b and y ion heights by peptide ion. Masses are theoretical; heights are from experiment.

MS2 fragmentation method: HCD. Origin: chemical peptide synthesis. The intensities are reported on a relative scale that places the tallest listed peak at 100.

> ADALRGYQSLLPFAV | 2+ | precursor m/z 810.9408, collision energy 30
189.123: 5 y2
336.192: 6 y3
433.245: 65 y4
481.738: 5 b9^2
527.294: 2 b5
538.280: 5 b10^2
546.329: 6 y5
594.822: 2 b11^2
643.349: 4 b12^2
747.378: 2 b7
875.437: 4 b8
962.469: 7 b9
1075.553: 22 b10
1188.637: 100 b11
1432.758: 2 b13

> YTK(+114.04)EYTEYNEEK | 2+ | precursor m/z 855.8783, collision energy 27
147.113: 7 y1
265.118: 11 b2
276.155: 12 y2
405.198: 8 y3
507.256: 33 b3
519.241: 19 y4
636.299: 27 b4
682.304: 29 y5
723.823: 100 y10^2
774.347: 46 y11^2
799.362: 30 b5
811.347: 25 y6
900.410: 6 b6
912.395: 58 y7
1029.452: 8 b7
1075.458: 91 y8
1192.516: 8 b8
1204.500: 89 y9
1306.559: 2 b9
1435.601: 5 b10
1446.638: 20 y10
1564.644: 3 b11

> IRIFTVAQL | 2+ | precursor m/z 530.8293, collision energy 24
132.102: 17 y1
260.160: 26 y2
270.192: 3 b2
331.198: 14 y3
365.734: 11 b6^2
383.277: 2 b3
401.253: 37 b7^2
430.266: 2 y4
465.282: 22 b8^2
530.345: 13 b4
631.393: 17 b5
730.461: 100 b6
801.498: 86 b7
929.557: 36 b8

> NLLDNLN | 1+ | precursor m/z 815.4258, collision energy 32
133.061: 4 y1
228.134: 100 b2
246.145: 16 y2
341.218: 45 b3
360.188: 4 y3
456.245: 36 b4
570.288: 23 b5
683.372: 22 b6

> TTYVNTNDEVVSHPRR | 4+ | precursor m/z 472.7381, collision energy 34
175.119: 44 y1
203.103: 24 b2
251.149: 4 y6^3
283.169: 10 y4^2
326.686: 30 y5^2
327.186: 8 y8^3
366.166: 19 b3
376.220: 95 y6^2
425.754: 100 y7^2
428.273: 20 y3
465.234: 8 b4
490.275: 62 y8^2
547.789: 71 y9^2
565.332: 4 y4
579.277: 5 b5
596.299: 20 y15^3
604.810: 28 y10^2
655.334: 19 y11^2
680.325: 5 b6
712.355: 26 y12^2
751.432: 8 y6
761.890: 7 y13^2

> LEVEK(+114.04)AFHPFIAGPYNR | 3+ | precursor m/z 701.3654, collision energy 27
175.119: 1 y1
243.134: 55 b2
275.143: 1 y4^2
342.202: 8 b3
471.245: 5 b4
517.775: 21 y9^2
534.777: 3 b8^2
549.278: 4 y4
583.304: 1 b9^2
586.304: 9 y10^2
606.299: 15 y5
656.838: 2 b10^2
659.838: 8 y11^2
677.337: 21 y6
695.357: 26 y12^2
713.383: 6 b5
748.898: 2 b12^2
784.420: 3 b6
790.421: 13 y7
816.426: 39 y13^2
880.947: 54 y14^2
930.481: 100 y15^2
931.488: 21 b7
937.489: 5 y8
995.003: 18 y16^2
1034.542: 27 y9
1068.547: 10 b8
1171.601: 3 y10
1318.669: 2 y11